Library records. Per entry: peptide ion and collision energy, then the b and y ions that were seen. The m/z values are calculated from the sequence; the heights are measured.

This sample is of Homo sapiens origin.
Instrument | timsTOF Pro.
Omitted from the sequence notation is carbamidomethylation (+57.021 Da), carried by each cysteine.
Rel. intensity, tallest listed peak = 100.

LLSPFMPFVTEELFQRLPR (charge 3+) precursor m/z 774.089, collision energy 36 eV
767.922 100 y12^2+
227.175 79 b2
314.207 78 b3
694.388 76 y11^2+
1004.030 58 y16^2+
816.449 57 y13^2+
529.809 55 y8^2+
955.503 54 y15^2+
816.484 53 y6
881.969 49 y14^2+
1047.546 29 y17^2+

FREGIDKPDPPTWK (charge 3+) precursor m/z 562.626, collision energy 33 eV
628.345 100 y5
472.253 76 b8^2+
718.352 75 b6
433.219 65 b3
529.767 60 b9^2+
434.240 50 y3
677.344 50 b12^2+
484.764 49 y8^2+
490.241 45 b4
531.293 38 y4
743.372 37 y6
1058.526 35 b9
943.500 32 b8
846.447 30 b7
603.325 29 b5
578.293 25 b10^2+
840.425 12 y7
314.676 6 y5^2+

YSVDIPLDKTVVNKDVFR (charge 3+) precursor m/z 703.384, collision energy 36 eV
765.936 100 y13^2+
660.867 50 y11^2+
929.525 50 y16^2+
603.354 39 y10^2+
421.256 39 y3
465.198 38 b4
717.409 36 y12^2+
879.991 34 y15^2+
877.489 33 y7
1132.589 31 b10
516.274 29 b9^2+
822.478 28 y14^2+
536.283 27 y4
973.041 27 y17^2+
778.421 24 y6
675.335 23 b6
976.557 21 y8
322.187 17 y2
664.378 14 y5
1077.605 13 y9
1205.700 13 y10

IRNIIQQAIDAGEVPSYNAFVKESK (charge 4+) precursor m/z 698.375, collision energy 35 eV
384.235 100 b3
635.327 97 y11^2+
433.764 97 b7^2+
469.283 96 b8^2+
610.404 89 b5
777.894 89 y14^2+
813.412 86 y15^2+
866.521 79 b7
927.468 69 y17^2+
491.282 62 y4
808.456 61 y7
738.462 58 b6
937.558 47 b8
497.319 45 b4
1269.647 42 y11
809.949 8 b15^2+

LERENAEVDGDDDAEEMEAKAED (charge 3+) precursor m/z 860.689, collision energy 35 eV
357.182 100 b6^2+
533.257 89 y5
471.238 73 b8^2+
713.358 73 b6
765.321 69 b14^2+
526.216 59 y9^2+
922.382 54 y8
421.704 49 b7^2+
829.842 47 b15^2+
729.803 47 b13^2+
1159.490 44 b21^2+
334.124 44 y3
672.289 43 b12^2+
793.340 42 y7
1024.405 40 b18^2+
1059.924 33 b19^2+
941.469 33 b8
462.219 31 y4
662.299 30 y6
642.321 27 b5
1352.516 27 y12
1051.425 19 y9
842.400 14 b7
1056.496 12 b9

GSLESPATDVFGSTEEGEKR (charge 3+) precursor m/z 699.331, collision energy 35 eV
855.402 100 y16^2+
727.842 82 y13^2+
571.272 55 b6
1139.533 52 y10
303.214 51 y2
992.464 45 y9
811.886 34 y15^2+
858.384 34 b9
489.278 31 y4
935.443 27 y8

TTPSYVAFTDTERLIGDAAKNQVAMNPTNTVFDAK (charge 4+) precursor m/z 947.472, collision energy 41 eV
1190.593 100 b22^2+
619.298 85 y11^2+
924.967 72 y17^2+
1313.590 59 b12
895.452 58 y8
480.245 51 y4
1308.625 51 y12
1103.052 43 y21^2+
550.251 36 b5
794.404 36 y7
992.505 30 y9
969.976 6 b18^2+
1159.594 6 y22^2+

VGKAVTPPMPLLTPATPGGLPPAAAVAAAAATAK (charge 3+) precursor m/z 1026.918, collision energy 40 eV
737.429 100 b15^2+
590.838 97 y14^2+
950.042 95 b20^2+
390.235 87 y4
938.020 79 y22^2+
750.451 79 b8
998.569 79 b21^2+
752.928 78 y18^2+
787.952 75 b16^2+
455.298 61 b5
836.479 58 b17^2+
1083.616 56 y13
1574.897 43 b16
844.489 38 y10
556.345 37 b6
1180.668 34 y14
1473.850 31 b15
881.491 21 b9
773.452 21 y9
1504.848 17 y18
803.452 7 y19^2+
1362.262 7 y30^2+

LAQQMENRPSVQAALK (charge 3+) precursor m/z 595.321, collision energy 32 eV
672.359 100 y12^2+
835.936 68 y15^2+
800.417 47 y14^2+
819.425 45 b15^2+
606.838 44 y11^2+
813.483 43 y8
441.246 41 b4
331.234 39 y3
736.388 39 y13^2+
402.271 37 y4
530.330 35 y5
542.317 31 y10^2+
716.430 25 y7
969.584 24 y9
1453.722 21 b13

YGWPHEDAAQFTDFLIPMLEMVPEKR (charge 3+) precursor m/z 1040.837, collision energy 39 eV
759.818 100 b13^2+
889.894 80 b15^2+
888.461 79 y7
909.978 78 y15^2+
615.323 77 y10^2+
946.436 77 b16^2+
759.418 63 y6
1296.601 56 b22^2+
529.309 55 y4
671.865 47 y11^2+
1229.638 45 y10

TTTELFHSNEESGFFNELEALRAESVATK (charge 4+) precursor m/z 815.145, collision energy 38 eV
580.765 100 b10^2+
459.222 91 b8^2+
941.489 79 y17^2+
765.910 77 y14^2+
644.367 64 y12^2+
839.444 62 y15^2+
1283.114 59 y23^2+
912.978 58 y16^2+
985.005 58 y18^2+
1174.643 55 y11
974.563 45 y9
861.479 38 y8
1289.564 38 b11
1214.585 36 y22^2+

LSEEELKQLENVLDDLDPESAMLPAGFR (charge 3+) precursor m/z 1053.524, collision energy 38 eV
706.867 100 b12^2+
660.383 70 y6
763.409 70 b13^2+
934.978 63 b16^2+
588.298 49 y11^2+
1070.573 44 b9
820.923 38 b14^2+
547.299 36 y5
1175.588 36 y11
992.492 30 b17^2+
862.460 25 y8
702.353 22 y13^2+
1149.055 18 b20^2+
1105.539 17 b19^2+
1290.615 13 y12
1199.615 6 b10

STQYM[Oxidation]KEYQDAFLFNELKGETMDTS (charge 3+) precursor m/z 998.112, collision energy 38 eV
1127.030 100 b18^2+
754.822 78 b12^2+
1006.441 65 b16^2+
554.213 53 y5
1393.620 50 b23^2+
811.364 46 b13^2+
884.898 43 b14^2+
981.456 34 y9
1484.694 12 y13
1371.610 11 y12